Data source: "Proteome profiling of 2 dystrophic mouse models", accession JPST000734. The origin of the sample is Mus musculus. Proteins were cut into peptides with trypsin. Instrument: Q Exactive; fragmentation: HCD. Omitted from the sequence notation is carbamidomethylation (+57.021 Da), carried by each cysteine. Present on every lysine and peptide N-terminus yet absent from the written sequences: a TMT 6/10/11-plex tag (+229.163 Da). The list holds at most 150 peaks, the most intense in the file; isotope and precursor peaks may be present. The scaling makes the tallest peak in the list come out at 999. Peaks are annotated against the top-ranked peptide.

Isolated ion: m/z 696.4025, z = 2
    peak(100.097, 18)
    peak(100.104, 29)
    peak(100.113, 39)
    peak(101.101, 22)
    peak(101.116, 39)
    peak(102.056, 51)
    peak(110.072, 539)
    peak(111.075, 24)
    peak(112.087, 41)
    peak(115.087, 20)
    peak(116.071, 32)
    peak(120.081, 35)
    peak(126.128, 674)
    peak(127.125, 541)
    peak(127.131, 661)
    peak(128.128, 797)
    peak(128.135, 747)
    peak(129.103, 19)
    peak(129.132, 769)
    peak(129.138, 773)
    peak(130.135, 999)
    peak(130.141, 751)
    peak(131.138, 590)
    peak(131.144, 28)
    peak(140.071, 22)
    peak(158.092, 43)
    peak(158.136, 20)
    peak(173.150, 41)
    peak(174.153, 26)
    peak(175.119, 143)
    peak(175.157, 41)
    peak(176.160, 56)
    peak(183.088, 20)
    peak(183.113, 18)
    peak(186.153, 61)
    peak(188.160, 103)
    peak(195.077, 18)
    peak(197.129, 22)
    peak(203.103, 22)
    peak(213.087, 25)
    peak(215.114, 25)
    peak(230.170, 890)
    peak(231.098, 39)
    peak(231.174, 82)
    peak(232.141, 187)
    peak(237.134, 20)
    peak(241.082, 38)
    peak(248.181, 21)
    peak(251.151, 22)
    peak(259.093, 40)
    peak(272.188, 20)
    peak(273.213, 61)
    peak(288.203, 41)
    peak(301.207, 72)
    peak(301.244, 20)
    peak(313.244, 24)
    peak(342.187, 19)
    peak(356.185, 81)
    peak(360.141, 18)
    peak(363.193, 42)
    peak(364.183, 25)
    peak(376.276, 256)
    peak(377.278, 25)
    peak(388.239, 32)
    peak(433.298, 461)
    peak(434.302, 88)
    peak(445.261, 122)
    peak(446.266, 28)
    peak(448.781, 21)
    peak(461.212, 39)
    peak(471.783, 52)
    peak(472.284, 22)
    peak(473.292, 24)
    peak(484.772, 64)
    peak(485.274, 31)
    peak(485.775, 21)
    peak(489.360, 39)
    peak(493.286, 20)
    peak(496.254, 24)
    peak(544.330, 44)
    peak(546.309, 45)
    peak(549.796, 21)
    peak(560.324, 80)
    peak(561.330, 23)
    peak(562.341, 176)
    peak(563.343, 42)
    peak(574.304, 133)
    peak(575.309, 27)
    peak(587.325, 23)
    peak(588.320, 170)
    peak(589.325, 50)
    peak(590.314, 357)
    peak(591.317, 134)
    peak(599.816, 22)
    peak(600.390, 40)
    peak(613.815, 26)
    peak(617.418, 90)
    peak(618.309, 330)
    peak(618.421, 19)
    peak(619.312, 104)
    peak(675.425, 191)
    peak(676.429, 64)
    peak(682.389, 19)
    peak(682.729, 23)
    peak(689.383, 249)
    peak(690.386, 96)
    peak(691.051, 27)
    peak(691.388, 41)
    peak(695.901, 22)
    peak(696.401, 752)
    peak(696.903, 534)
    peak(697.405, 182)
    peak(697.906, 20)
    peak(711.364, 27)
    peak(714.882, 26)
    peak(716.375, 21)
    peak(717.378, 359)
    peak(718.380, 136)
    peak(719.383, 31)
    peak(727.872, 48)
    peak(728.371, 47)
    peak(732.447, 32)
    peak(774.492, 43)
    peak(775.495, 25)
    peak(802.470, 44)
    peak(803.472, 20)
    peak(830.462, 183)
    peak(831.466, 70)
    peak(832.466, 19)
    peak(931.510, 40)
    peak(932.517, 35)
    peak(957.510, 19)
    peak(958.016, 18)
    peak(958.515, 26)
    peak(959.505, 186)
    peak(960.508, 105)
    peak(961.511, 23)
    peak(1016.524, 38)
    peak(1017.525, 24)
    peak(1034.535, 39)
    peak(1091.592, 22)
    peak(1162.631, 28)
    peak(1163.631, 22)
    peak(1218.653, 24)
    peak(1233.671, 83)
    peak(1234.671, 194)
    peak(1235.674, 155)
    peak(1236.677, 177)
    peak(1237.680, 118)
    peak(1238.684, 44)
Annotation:
- 376.28: y1 +K
- 433.30: y2 +G
- 562.34: y3 +E
- 675.43: y4 +L
- 774.49: y5 +V
- 1091.59: y8 +D[-18.0106]GY
- 301.21: b1 +A
- 618.31: b4 +D[-18.0106]GY
- 717.38: b5 +V
- 830.46: b6 +L
- 959.51: b7 +E
- 1016.52: b8 +G
- 544.33: y3-H2O
- 273.21: a1
- 590.31: a4
- 689.38: a5
- 802.47: a6
- 931.51: a7
- 696.40: parent²⁺
- 102.06: E immonium
- 230.17: tag ion
- 126.13: reporter
- 127.13: reporter
- 127.13: reporter
- 128.13: reporter
- 128.14: reporter
- 129.13: reporter
- 129.14: reporter
- 130.14: reporter
- 130.14: reporter
- 131.14: reporter
- 131.14: reporter
- 231.17: tag ion M+1
- 377.28: y1 M+1
- 434.30: y2 M+1
- 563.34: y3 M+1
- 591.32: a4 M+1
- 619.31: b4 M+1
- 676.43: y4 M+1
- 690.39: a5 M+1
- 691.39: a5 M+2
- 696.90: parent²⁺ M+1
- 697.41: parent²⁺ M+2
- 697.91: parent²⁺ M+3
- 718.38: b5 M+1
- 719.38: b5 M+2
- 775.50: y5 M+1
- 803.47: a6 M+1
- 831.47: b6 M+1
- 832.47: b6 M+2
- 932.52: a7 M+1
- 960.51: b7 M+1
- 961.51: b7 M+2
- 1017.53: b8 M+1
Top hit: AD[-18.0106]GYVLEGK
Confidence: 0.85
Competing matches: -
Molecular formula: C58[13C]8H104N12[15N]2O18
Mass error: +3.0 ppm
Matched intensity: 75%
Bond coverage: 6 of 8
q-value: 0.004
Observed mass: 1390.790 Da